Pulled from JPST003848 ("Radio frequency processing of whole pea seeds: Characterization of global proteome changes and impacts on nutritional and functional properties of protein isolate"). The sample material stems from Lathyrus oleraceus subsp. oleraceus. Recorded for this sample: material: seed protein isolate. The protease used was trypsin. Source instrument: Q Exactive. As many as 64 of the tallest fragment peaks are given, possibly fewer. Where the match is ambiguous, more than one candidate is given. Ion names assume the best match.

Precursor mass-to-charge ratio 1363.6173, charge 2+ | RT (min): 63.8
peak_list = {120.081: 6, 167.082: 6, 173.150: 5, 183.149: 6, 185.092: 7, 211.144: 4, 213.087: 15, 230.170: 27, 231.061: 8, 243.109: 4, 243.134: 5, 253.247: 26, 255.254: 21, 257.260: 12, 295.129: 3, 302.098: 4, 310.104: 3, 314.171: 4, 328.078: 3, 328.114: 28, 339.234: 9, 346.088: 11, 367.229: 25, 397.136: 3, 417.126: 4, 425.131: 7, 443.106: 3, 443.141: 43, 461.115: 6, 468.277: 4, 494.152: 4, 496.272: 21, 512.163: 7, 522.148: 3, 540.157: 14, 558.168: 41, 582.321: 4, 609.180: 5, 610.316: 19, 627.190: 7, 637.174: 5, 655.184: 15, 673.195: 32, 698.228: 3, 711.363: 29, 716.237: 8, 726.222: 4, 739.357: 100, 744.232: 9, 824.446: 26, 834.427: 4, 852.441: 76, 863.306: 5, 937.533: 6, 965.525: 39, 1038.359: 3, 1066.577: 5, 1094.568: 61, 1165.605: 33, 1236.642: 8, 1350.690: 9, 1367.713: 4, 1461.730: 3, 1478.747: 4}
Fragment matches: [(120.081, "imm F"), (183.149, "int(PL-CO)"), (185.092, "int(PD-CO)"), (211.144, "int(PL)"), (213.087, "int(PD)"), (230.170, "tag ion"), (231.061, "int(DD)"), (243.109, "int(NQ)"), (243.134, "int(EI)"), (295.129, "y(2)"), (302.098, "int(DDA)"), (314.171, "int(LEA)"), (328.114, "int(PDD)"), (339.234, "a(1)"), (346.088, "int(DDD)"), (367.229, "b(1)"), (417.126, "int(DDDA)"), (443.141, "int(PDDD)"), (461.115, "int(DDDD)"), (468.277, "a(2)"), (496.272, "b(2)"), (558.168, "int(PDDDD)"), (582.321, "a(3)"), (610.316, "b(3)"), (673.195, "int(PDDDDD)"), (711.363, "a(4)"), (739.357, "b(4)"), (824.446, "a(5)"), (834.427, "b(5)-H2O"), (852.441, "b(5)"), (937.533, "a(6)"), (965.525, "b(6)"), (1038.359, "y(9)"), (1066.577, "a(7)"), (1094.568, "b(7)"), (1165.605, "b(8)"), (1236.642, "b(9)"), (1350.690, "b(10)"), (1461.730, "b(11)-NH3"), (1478.747, "b(11)")]
Candidates, best first:
* (tmt)-HENEILEAANQPLPDDDDDAFE (0.50)
* (tmt)-HENEIIEAANQPLPDDDDDAFE (0.50)
Observed mass: 2725.220 Da